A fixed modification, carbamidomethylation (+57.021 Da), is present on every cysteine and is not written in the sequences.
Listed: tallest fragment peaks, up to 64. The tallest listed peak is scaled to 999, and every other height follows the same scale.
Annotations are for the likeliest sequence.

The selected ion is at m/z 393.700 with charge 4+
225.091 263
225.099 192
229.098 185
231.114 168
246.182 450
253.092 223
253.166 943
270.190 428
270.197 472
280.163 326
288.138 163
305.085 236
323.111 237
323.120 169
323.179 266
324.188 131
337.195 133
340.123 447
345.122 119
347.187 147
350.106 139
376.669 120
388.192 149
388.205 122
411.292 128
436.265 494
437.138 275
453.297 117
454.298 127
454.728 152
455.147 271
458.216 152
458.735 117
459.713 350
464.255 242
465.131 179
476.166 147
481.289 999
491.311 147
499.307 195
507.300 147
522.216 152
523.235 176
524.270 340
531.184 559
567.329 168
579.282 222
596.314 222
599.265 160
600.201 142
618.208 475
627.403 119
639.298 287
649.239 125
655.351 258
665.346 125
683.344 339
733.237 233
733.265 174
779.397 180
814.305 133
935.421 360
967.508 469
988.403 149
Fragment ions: y2 +VK 246.182, y4 +YD 524.270, y5 +D 639.298, b2 +LR 270.190, b4 +PN 481.289, b2-NH3 253.166, b4-NH3 464.255, b7-NH3 779.397, b8-NH3++ 458.735, internal-DSH 340.123, internal-HDYD 531.184
Candidates, best first:
1. LRPNIDSHDYDVK (confidence 0.90)
Formula: C68H106N20O23 | Cleavages seen: 5 of 12 | Protein's organism: Caulobacter vibrioides | Precursor neutral mass: 1570.771 Da | Stretches of unproven order: L1-R2, P3-N4, I5-H8, Y10-D11, V12-K13

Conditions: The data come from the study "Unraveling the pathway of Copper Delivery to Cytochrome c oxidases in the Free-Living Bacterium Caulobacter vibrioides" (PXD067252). The sample is from Caulobacter vibrioides NA1000. Digestion was done with trypsin. For these measurements the instrument was timsTOF Pro.